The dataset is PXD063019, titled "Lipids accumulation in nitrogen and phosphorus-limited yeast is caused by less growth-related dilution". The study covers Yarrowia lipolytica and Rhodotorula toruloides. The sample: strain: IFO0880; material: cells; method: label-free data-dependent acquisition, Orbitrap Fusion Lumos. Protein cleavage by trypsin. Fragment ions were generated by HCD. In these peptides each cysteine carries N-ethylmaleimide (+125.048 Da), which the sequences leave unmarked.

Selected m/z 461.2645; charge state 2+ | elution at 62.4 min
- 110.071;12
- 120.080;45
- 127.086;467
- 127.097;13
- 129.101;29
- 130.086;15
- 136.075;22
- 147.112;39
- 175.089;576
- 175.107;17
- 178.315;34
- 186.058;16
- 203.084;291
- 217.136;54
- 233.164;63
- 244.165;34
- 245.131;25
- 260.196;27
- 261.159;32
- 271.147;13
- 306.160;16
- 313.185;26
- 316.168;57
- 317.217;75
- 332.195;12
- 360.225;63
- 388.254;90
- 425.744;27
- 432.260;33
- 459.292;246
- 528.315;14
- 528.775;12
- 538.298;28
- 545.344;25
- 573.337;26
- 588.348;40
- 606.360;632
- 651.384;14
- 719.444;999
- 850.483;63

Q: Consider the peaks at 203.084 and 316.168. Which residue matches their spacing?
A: The interval measures 113.084 and matches leucine or isoleucine (L/I), residue mass 113.084.

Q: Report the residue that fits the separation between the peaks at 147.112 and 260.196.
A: The gap is 113.084, which matches leucine or isoleucine (L/I), residue mass 113.084.

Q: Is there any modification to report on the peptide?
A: Negative.

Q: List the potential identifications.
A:
1. AMLFAAGLK - confident, 99%

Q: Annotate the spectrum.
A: 120.080 [F immonium] | 129.101 [y1-H2O] | 130.086 [y1-NH3] | 147.112 [y1] | 175.089 [a2] | 203.084 [b2] | 217.136 [internal ML-CO] | 233.164 [internal LF-CO] | 245.131 [internal ML] | 260.196 [y2] | 261.159 [internal LF] | 313.185 [internal AAGL] | 316.168 [b3] | 317.217 [y3] | 332.195 [internal LFA] | 360.225 [y7++] | 388.254 [y4] | 425.744 [y8++] | 459.292 [y5] | 606.360 [y6] | 719.444 [y7] | 850.483 [y8]

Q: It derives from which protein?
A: dihydroxy-acid dehydratase (RHTO0S_10e06634g, A0A061B5G8, Rhodotorula toruloides), residues 38 to 46 (shared; other genes: 3).

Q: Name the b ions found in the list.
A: b2 and b3.